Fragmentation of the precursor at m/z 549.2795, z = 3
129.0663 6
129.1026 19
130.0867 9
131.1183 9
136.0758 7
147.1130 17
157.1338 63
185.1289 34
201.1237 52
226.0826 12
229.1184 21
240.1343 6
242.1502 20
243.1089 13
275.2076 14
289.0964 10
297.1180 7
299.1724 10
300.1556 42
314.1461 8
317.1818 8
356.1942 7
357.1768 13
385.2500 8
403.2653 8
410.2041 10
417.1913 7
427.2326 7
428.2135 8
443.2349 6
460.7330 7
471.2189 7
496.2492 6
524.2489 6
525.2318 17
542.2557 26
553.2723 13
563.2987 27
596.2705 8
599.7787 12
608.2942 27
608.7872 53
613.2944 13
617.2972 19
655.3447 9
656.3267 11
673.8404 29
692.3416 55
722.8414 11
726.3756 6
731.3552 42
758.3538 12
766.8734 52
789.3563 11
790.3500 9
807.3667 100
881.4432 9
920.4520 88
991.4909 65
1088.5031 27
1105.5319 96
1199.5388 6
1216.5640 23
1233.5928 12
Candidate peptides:
1. IADLQNALDEC[Carbamidomethyl]QKK, very high
Elemental formula: C68H116N20O25S
Precursor mass error: +1.5 ppm
Measured neutral mass: 1644.817 Da
Matched peaks:
ion	m/z
y1	147.1130
y2	275.2076
y3	403.2653
y4	563.2987
y5	692.3416
y6	807.3667
y7	920.4520
y7^2	460.7330
y8	991.4909
y8^2	496.2492
y9	1105.5319
y9^2	553.2723
y10	1233.5928
y10^2	617.2972
y11^2	673.8404
y12^2	731.3552
y13^2	766.8734
b2	185.1289
b3	300.1556
b6	655.3447
b7	726.3756
y1-H2O	129.1026
y1-NH3	130.0867
y6-H2O	789.3563
y9-NH3	1088.5031
y10-NH3	1216.5640
y10-H2O^2	608.2942
y10-NH3^2	608.7872
y12-NH3^2	722.8414
y13-NH3^2	758.3538
a2	157.1338
int. DL-CO	201.1237
int. DL	229.1184
int. LQ	242.1502
int. QN	243.1089
int. C[Carbamidomethyl]Q	289.0964
int. NAL	299.1724
int. QNA	314.1461
int. LQN	356.1942
int. DLQ	357.1768
int. C[Carbamidomethyl]QK	417.1913
int. LQNA	427.2326
int. ADLQ	428.2135
int. DLQN	471.2189

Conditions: The biological source of the sample is Segatella baroniae B14. Sample conditions: strain: B14; material: cells; medium: M2-B. Enzyme: trypsin. Fragmentation by HCD; spectra measured on Q Exactive HF.